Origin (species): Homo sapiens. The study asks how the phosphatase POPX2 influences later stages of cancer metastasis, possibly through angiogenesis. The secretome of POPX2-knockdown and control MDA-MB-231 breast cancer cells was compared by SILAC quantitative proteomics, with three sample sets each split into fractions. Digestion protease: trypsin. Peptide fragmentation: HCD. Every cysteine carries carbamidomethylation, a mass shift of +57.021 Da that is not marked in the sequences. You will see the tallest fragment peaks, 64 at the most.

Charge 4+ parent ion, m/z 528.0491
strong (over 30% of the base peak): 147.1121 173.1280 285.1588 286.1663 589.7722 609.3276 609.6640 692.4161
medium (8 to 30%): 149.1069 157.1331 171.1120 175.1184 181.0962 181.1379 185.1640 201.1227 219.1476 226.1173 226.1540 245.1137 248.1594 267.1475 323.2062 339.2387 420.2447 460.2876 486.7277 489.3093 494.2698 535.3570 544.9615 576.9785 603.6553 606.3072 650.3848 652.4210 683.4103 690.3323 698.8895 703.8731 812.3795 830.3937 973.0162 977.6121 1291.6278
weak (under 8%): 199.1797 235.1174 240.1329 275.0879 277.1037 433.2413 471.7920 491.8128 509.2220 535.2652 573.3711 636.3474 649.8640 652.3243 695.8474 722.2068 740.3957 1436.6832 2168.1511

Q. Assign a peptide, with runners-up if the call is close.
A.
* LGLPPKIVIGYQSHADTATK, probability 0.99

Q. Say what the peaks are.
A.
147.11,y1
248.16,y2
420.24,y4
535.27,y5
606.31,y6
830.39,y8
589.77,y11++
1291.63,y12
695.85,y13++
576.98,y16+++
609.33,y17+++
171.11,b2
812.38,y8-H2O
460.29,b5-H2O
323.21,PPK internal
339.24,PKI internal
433.24,VIGY internal
535.36,PPKIV internal
609.66,y17+++ 13C

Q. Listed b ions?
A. b2.

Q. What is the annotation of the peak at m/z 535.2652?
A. m/z 535.2652 is labelled y5, which refers to the last 5 residues (DTATK), charge 1+.